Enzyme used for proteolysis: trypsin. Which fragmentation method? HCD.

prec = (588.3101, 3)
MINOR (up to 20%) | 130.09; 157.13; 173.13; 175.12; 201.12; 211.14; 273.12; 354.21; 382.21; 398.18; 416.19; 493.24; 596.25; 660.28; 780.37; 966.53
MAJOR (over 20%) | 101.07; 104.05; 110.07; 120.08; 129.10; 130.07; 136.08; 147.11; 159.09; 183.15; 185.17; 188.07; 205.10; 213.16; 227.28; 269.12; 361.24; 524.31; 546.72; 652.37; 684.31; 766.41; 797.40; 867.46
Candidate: WTQPGNIVTNGAYTLK
Probability correct: 99%
PTMs: none; Molecular formula: C80H123N21O24; Theoretical neutral mass: 1761.9050 Da; Error: +2.0 ppm; Bond coverage: 9 of 15; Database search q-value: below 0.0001; Order taken from the database: W1-Q3, P4-N6, G11-A12, T14-L15
Ions assigned: 147.11 [y(1) +K] | 361.24 [y(3) +TL] | 524.31 [y(4) +Y] | 652.37 [y(6) +GA] | 766.41 [y(7) +N] | 867.46 [y(8) +T] | 966.53 [y(9) +V] | 416.19 [b(3) +WTQ] | 684.31 [b(6) +PGN] | 797.40 [b(7) +I] | 129.10 [y(1)-H2O] | 130.09 [y(1)-NH3] | 398.18 [b(3)-H2O] | 780.37 [b(7)-NH3] | 173.13 [internal-VT-CO] | 185.17 [internal-IV-CO] | 201.12 [internal-VT] | 213.16 [internal-IV] | 269.12 [internal-PGN] | 273.12 [internal-TNG] | 382.21 [internal-PGNI] | 101.07 [imm Q] | 136.08 [imm Y] | 159.09 [imm W]